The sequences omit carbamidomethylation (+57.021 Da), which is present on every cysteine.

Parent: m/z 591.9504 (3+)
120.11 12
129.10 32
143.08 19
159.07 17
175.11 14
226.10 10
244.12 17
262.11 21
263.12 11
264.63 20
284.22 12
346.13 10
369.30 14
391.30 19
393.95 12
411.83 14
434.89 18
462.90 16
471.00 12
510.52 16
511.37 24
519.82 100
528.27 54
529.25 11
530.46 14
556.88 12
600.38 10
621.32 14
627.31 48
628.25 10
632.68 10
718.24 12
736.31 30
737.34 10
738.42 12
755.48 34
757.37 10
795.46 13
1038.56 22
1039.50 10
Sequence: KDFMVDPWQVHESR
Posterior probability: 99%
Precursor mass error: -0.6 ppm
Bond coverage: 8 of 13
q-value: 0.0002
Precursor neutral mass: 1772.829 Da
Fragment ions:
120.11 12 immonium F
129.10 32 unassigned
143.08 19 unassigned
159.07 17 immonium W
175.11 14 y1+
226.10 10 b2-H2O+
244.12 17 b2+
262.11 21 y2+
263.12 11 unassigned
264.63 20 y4++
284.22 12 unassigned
346.13 10 unassigned
369.30 14 unassigned
391.30 19 y3+ or b3+
393.95 12 unassigned
411.83 14 unassigned
434.89 18 unassigned
462.90 16 unassigned
471.00 12 unassigned
510.52 16 b8++
511.37 24 unassigned
519.82 100 y8++
528.27 54 y4+
529.25 11 y4+ isotope
530.46 14 unassigned
556.88 12 unassigned
600.38 10 unassigned
621.32 14 b5+
627.31 48 y5+
628.25 10 y5+ isotope
632.68 10 unassigned
718.24 12 unassigned
736.31 30 b6+
737.34 10 unassigned
738.42 12 y6-NH3+
755.48 34 y6+
757.37 10 unassigned
795.46 13 unassigned
1038.56 22 y8+
1039.50 10 y8+ isotope

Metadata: The study's record names Rhizobium sp. Leaf68 and Sphingomonas sp. Leaf257. Proteins were digested with trypsin. Data were collected with HCD fragmentation on Orbitrap Fusion. Fragment tolerance: 0.5 m/z.